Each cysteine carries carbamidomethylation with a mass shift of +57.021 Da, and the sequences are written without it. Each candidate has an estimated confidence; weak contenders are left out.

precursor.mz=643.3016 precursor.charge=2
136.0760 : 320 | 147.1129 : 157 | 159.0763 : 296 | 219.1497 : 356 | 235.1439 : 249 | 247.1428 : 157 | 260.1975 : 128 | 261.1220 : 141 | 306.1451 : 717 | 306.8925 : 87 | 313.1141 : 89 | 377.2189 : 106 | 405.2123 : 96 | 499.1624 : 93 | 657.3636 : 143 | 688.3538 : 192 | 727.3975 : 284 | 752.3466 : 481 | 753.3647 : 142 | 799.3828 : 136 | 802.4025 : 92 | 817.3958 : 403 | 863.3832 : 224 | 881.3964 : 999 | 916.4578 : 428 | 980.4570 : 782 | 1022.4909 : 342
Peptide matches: {"TGFVETM[+15.9949]DELK": "near certain, 99%"}
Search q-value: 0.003
Species: Ramazzottius varieornatus
Cleavage: one end was not made by the enzyme
Matched peaks: 147.1129 is y1, 260.1975 is y2, 752.3466 is y6, 881.3964 is y7, 980.4570 is y8, 159.0763 is b2, 306.1451 is b3, 405.2123 is b4, 688.3538 is y6-CH4SO, 817.3958 is y7-CH4SO, 863.3832 is y7-H2O, 916.4578 is y8-CH4SO, 377.2189 is a4, 219.1497 is internal FV-CO, 247.1428 is internal FV

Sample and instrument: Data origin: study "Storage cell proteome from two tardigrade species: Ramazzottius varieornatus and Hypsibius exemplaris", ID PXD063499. Organisms in this study: Ramazzottius varieornatus and Hypsibius exemplaris. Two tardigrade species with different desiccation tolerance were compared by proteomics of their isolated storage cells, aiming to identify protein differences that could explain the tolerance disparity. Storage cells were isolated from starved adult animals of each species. Sample conditions: material: storage cells; treatment: starved 48 h. Cleaved with trypsin. Instrument: Orbitrap Exploris 480; fragmentation: HCD.